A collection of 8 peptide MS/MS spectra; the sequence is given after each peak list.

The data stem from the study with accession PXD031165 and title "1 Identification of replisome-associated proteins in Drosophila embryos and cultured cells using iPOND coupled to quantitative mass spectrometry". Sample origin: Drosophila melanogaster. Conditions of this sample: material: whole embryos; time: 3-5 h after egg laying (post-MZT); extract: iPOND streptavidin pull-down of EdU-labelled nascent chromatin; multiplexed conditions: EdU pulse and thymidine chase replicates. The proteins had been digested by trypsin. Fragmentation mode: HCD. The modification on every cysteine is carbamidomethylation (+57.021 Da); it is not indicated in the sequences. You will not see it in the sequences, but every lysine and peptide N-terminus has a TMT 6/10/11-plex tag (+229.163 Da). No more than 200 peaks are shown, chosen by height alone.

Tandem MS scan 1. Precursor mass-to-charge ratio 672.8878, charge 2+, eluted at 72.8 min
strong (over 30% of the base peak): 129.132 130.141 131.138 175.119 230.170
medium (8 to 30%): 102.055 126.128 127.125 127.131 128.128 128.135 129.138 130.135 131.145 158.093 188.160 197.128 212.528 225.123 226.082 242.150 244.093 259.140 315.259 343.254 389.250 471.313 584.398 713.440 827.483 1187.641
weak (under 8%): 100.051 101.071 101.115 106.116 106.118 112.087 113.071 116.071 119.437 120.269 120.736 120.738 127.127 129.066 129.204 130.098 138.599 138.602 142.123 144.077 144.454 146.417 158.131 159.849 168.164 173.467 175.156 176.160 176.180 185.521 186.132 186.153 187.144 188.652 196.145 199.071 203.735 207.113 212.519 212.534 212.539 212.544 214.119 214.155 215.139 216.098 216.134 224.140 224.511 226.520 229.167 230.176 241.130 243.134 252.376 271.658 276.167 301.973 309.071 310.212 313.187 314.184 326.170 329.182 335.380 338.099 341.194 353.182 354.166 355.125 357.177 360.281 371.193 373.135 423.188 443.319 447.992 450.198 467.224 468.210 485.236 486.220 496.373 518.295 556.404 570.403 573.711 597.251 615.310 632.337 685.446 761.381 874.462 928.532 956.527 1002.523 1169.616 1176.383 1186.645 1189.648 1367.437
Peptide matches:
1. LQLENEITR - 99%
Formula: C55[13C]4H102N15[15N]O19; Precursor error: -0.1 ppm; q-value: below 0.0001; Source protein: Guanylate kinase-associated protein mars (mars, Q7K3L1); Residues the ladder does not order: none
Fragment annotation: y1 = 175.119, y2 = 276.167, y3 = 389.250, y4 = 518.295, y5 = 632.337, y6 = 761.381, y7 = 874.462, y8 = 1002.523, b1 = 343.254, b2 = 471.313, b3 = 584.398, b4 = 713.440, b5 = 827.483, b6 = 956.527, y1-NH3 = 158.093, y2-NH3 = 259.140, y5-NH3 = 615.310, a1 = 315.259, a2 = 443.319, a3 = 556.404, a4 = 685.446, a6 = 928.532, int QLE-H2O = 353.182, int ENE-H2O = 355.125, int LEN = 357.177, int QLE = 371.193, int ENE = 373.135, int QLEN = 485.236, int LENE = 486.220, imm(Q) = 101.071, imm(E) = 102.055, imm(R-NH3) = 112.087, intact tag = 230.170, reporter = 126.128, reporter = 127.125, reporter = 127.127, reporter = 127.131, reporter = 128.128, reporter = 128.135, reporter = 129.132, reporter = 129.138, reporter = 130.135, reporter = 130.141, reporter = 131.138, reporter = 131.145

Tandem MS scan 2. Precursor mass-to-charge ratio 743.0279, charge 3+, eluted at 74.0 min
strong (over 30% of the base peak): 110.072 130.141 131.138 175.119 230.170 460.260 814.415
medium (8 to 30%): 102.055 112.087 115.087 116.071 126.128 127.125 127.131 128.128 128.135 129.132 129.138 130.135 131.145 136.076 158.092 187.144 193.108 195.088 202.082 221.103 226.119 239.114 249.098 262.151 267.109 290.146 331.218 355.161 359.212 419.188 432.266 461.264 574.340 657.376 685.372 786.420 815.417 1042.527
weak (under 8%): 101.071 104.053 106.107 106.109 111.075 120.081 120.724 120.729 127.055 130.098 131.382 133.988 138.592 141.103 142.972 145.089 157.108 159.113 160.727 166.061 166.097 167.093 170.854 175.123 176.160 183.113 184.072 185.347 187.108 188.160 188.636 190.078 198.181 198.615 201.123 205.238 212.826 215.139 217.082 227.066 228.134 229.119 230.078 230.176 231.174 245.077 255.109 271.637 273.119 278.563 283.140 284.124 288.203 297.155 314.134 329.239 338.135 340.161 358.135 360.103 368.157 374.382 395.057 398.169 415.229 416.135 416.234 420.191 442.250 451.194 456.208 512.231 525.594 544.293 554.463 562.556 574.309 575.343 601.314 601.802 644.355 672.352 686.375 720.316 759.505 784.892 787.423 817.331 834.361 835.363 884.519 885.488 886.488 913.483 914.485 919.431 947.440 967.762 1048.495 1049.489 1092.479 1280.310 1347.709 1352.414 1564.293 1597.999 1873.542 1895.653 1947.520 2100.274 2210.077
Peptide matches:
1. ETPQEVEHTINSVDEDR - 99%
Formula: C89[13C]4H148N25[15N]O37; Precursor error: +0.7 ppm; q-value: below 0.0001; Source protein: Cullin-2 (Cul2, Q9V9R2); Residues the ladder does not order: P3-Q4, S12-D14
Fragment annotation: y1 = 175.119, y2 = 290.146, y3 = 419.188, y6 = 720.316, y7 = 834.361, y8 = 947.440, y9 = 1048.495, b1 = 359.212, b2 = 460.260, b4 = 685.372, b5 = 814.415, b6 = 913.483, b7 = 1042.527, y1-H2O = 157.108, y1-NH3 = 158.092, y2-NH3 = 273.119, y7-NH3 = 817.331, b2-H2O = 442.250, a1 = 331.218, a2 = 432.266, a4 = 657.376, a5 = 786.420, a6 = 885.488, int SV-CO = 159.113, int NS-H2O = 184.072, int SV = 187.108, int TI-CO = 187.144, int EV-CO = 201.123, int NS = 202.082, int TI = 215.139, int DE-CO = 217.082, int HT-H2O = 221.103, int PQ = 226.119, int DE-H2O = 227.066, int IN = 228.134, int EV = 229.119, int HT = 239.114, int DE = 245.077, int EH-H2O = 249.098, int EH = 267.109, int PQE = 355.161, int DED = 360.103, int EHT = 368.157, int TPQE = 456.208, imm(Q) = 101.071, imm(E) = 102.055, imm(H) = 110.072, imm(R-NH3) = 112.087, intact tag = 230.170, reporter = 126.128, reporter = 127.125, reporter = 127.131, reporter = 128.128, reporter = 128.135, reporter = 129.132, reporter = 129.138, reporter = 130.135, reporter = 130.141, reporter = 131.138, reporter = 131.145, imm(H) 13C = 111.075, intact tag 13C = 231.174, y3 13C = 420.191, b2 13C = 461.264, b4 13C = 686.375, a5 13C = 787.423, b5 13C = 815.417, y7 13C = 835.363, a6 13C = 886.488, b6 13C = 914.485

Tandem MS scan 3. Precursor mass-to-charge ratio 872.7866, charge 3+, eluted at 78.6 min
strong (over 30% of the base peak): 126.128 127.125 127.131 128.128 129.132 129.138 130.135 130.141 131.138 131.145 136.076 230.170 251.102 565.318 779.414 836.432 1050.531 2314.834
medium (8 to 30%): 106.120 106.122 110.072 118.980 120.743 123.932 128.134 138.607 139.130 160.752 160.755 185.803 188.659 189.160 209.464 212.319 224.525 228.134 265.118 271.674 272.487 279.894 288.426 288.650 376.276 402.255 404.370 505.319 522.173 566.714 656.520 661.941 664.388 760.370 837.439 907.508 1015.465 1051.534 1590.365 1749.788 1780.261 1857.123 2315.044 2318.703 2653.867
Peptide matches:
1. ATYVDGVDYEGAVVSINEEK - 90%
Formula: C110[13C]8H184N24[15N]2O40; Precursor error: +0.3 ppm; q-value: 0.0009; Source protein: Survival motor neuron protein (Smn, Q9VV74); Residues the ladder does not order: A1-T2, V7-D8, Y9-E18
Fragment annotation: y1 = 376.276, y2 = 505.319, b2 = 402.255, b3 = 565.318, b4 = 664.388, b5 = 779.414, b6 = 836.432, b8 = 1050.531, int GAV = 228.134, imm(Y) = 136.076, intact tag = 230.170, reporter = 126.128, reporter = 127.125, reporter = 127.131, reporter = 128.128, reporter = 128.134, reporter = 129.132, reporter = 129.138, reporter = 130.135, reporter = 130.141, reporter = 131.138, reporter = 131.145, b6 13C = 837.439, b8 13C = 1051.534

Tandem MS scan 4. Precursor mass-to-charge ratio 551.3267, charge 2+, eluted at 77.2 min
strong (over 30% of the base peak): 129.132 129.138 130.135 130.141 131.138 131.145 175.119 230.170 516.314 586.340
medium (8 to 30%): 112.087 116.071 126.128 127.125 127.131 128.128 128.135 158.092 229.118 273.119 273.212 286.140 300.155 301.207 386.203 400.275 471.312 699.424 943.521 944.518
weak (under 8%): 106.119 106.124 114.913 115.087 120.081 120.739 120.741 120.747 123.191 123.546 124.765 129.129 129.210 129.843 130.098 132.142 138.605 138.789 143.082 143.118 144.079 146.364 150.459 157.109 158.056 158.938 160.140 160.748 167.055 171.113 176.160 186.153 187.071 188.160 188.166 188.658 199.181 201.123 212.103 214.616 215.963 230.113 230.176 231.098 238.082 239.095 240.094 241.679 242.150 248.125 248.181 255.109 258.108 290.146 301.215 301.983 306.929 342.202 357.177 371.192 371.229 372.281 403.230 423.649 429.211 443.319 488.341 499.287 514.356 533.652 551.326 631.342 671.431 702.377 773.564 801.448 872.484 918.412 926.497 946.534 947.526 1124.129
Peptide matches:
1. AVADLLDR - 99%
Formula: C45[13C]4H85N12[15N]O15; Precursor error: -0.4 ppm; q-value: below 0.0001; Source protein: Chromodomain-helicase-DNA-binding protein 3 (Chd3, O16102); Residues the ladder does not order: none
Fragment annotation: y1 = 175.119, y2 = 290.146, y3 = 403.230, y4 = 516.314, y5 = 631.342, y6 = 702.377, y7 = 801.448, b1 = 301.207, b2 = 400.275, b3 = 471.312, b4 = 586.340, b5 = 699.424, y1-H2O = 157.109, y1-NH3 = 158.092, y2-NH3 = 273.119, y3-NH3 = 386.203, y4-NH3 = 499.287, a1 = 273.212, a2 = 372.281, a3 = 443.319, a5 = 671.431, parent^2+ = 551.326, int VA-CO = 143.118, int VA = 171.113, int AD = 187.071, int DL-CO = 201.123, int DL = 229.118, int VAD = 286.140, int ADL = 300.155, int DLL = 342.202, imm(R-NH3) = 112.087, intact tag = 230.170, reporter = 126.128, reporter = 127.125, reporter = 127.131, reporter = 128.128, reporter = 128.135, reporter = 129.129, reporter = 129.132, reporter = 129.138, reporter = 130.135, reporter = 130.141, reporter = 131.138, reporter = 131.145, reporter 13C = 132.142

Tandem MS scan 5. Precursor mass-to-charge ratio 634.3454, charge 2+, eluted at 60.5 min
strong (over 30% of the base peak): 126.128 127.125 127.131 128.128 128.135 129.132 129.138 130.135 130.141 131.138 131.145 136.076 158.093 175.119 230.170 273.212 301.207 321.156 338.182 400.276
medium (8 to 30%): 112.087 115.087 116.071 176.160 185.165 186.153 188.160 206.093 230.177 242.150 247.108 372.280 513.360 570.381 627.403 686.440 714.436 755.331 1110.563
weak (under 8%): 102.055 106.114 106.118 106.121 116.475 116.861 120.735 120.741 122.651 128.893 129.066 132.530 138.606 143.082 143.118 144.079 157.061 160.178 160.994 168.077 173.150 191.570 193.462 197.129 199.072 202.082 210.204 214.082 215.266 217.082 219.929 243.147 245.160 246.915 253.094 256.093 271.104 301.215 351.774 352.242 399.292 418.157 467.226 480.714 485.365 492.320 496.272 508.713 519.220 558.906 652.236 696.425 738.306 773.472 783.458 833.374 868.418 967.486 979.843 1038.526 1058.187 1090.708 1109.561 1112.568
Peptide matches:
1. AVIGGSSEYR - 99%
Formula: C52[13C]4H91N14[15N]O18; Precursor error: -0.7 ppm; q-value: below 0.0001; Source protein: Structural maintenance of chromosomes protein (SMC1, Q9VCD8); Residues the ladder does not order: none
Fragment annotation: y1 = 175.119, y2 = 338.182, y3 = 467.226, y7 = 755.331, y8 = 868.418, y9 = 967.486, b1 = 301.207, b2 = 400.276, b3 = 513.360, b4 = 570.381, b5 = 627.403, b6 = 714.436, y1-NH3 = 158.093, y2-NH3 = 321.156, y7-NH3 = 738.306, b6-H2O = 696.425, b7-H2O = 783.458, a1 = 273.212, a2 = 372.280, a3 = 485.365, a6 = 686.440, int SE-H2O = 199.072, int GGS = 202.082, int SE = 217.082, imm(E) = 102.055, imm(R-NH3) = 112.087, imm(Y) = 136.076, intact tag = 230.170, reporter = 126.128, reporter = 127.125, reporter = 127.131, reporter = 128.128, reporter = 128.135, reporter = 129.132, reporter = 129.138, reporter = 130.135, reporter = 130.141, reporter = 131.138, reporter = 131.145

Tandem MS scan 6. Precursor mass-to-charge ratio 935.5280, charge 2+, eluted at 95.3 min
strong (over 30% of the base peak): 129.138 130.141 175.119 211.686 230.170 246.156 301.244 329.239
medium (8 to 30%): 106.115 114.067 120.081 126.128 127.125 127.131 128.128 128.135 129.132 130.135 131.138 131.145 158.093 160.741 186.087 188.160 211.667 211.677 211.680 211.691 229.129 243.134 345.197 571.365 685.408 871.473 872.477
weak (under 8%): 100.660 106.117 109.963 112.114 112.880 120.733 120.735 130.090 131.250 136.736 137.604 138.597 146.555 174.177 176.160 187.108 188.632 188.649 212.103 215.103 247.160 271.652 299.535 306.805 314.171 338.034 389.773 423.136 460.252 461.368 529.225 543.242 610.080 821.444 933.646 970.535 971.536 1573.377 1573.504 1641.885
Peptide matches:
1. VIENADVVLEVVDAR - 99%
Formula: C79[13C]4H141N20[15N]O27; Precursor error: +0.2 ppm; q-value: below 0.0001; Source protein: Guanine nucleotide-binding protein-like 3 homolog (Ns1, Q8MT06); Residues the ladder does not order: I2-E3, A5-D6, V8-V11, V12-D13
Fragment annotation: y1 = 175.119, y2 = 246.156, y4 = 460.252, b1 = 329.239, b3 = 571.365, b4 = 685.408, b6 = 871.473, b7 = 970.535, y1-NH3 = 158.093, y2-NH3 = 229.129, a1 = 301.244, int DVV = 314.171, intact tag = 230.170, reporter = 126.128, reporter = 127.125, reporter = 127.131, reporter = 128.128, reporter = 128.135, reporter = 129.132, reporter = 129.138, reporter = 130.135, reporter = 130.141, reporter = 131.138, reporter = 131.145, y2 13C = 247.160, b6 13C = 872.477, b7 13C = 971.536

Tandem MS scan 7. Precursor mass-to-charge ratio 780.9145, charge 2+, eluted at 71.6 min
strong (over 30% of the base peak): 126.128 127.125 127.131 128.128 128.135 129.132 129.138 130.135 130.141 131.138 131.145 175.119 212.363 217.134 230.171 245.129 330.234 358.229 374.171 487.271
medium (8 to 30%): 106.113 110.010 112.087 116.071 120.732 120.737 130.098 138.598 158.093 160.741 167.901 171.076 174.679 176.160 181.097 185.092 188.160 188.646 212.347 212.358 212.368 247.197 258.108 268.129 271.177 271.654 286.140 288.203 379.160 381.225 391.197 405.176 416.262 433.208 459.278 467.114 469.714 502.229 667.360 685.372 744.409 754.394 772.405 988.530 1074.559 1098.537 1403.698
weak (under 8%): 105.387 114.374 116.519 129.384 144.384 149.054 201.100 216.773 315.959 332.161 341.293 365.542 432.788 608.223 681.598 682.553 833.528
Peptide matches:
1. QEPTSPFEQLR - 99%
Formula: C66[13C]4H110N17[15N]O22; Precursor error: -0.1 ppm; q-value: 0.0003; Source protein: Centrosome-associated zinc finger protein Cp190 (Cp190, Q24478); Residues the ladder does not order: P3-T4, P6-E8
Fragment annotation: y1 = 175.119, y2 = 288.203, y3 = 416.262, y9 = 1074.559, b1 = 358.229, b2 = 487.271, b4 = 685.372, b5 = 772.405, y1-NH3 = 158.093, y2-NH3 = 271.177, b4-H2O = 667.360, b5-H2O = 754.394, a1 = 330.234, a2 = 459.278, a5 = 744.409, int PTS-H2O = 268.129, int PTS = 286.140, int SPF = 332.161, int PFE = 374.171, int FEQ = 405.176, int TSPF = 433.208, int PFEQ = 502.229, imm(R-NH3) = 112.087, intact tag = 230.171, reporter = 126.128, reporter = 127.125, reporter = 127.131, reporter = 128.128, reporter = 128.135, reporter = 129.132, reporter = 129.138, reporter = 130.135, reporter = 130.141, reporter = 131.138, reporter = 131.145

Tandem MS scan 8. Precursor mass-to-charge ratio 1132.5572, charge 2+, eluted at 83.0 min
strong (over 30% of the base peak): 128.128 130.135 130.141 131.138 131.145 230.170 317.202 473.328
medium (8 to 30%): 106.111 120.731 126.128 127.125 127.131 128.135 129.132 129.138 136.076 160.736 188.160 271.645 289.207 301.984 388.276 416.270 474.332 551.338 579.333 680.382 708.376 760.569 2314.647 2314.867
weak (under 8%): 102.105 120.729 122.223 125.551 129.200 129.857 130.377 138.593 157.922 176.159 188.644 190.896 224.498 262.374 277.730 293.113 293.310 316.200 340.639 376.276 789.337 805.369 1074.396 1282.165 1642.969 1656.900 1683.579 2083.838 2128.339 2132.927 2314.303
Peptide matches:
1. SVYEIMDSYETEDPK - 90%
Formula: C94[13C]8H156N18[15N]2O35S; Precursor error: +1.2 ppm; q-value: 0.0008; Residues the ladder does not order: I5-D13
Fragment annotation: y1 = 376.276, y2 = 473.328, b1 = 317.202, b2 = 416.270, b3 = 579.333, b4 = 708.376, a1 = 289.207, a2 = 388.276, a3 = 551.338, a4 = 680.382, imm(Y) = 136.076, intact tag = 230.170, reporter = 126.128, reporter = 127.125, reporter = 127.131, reporter = 128.128, reporter = 128.135, reporter = 129.132, reporter = 129.138, reporter = 130.135, reporter = 130.141, reporter = 131.138, reporter = 131.145, y2 13C = 474.332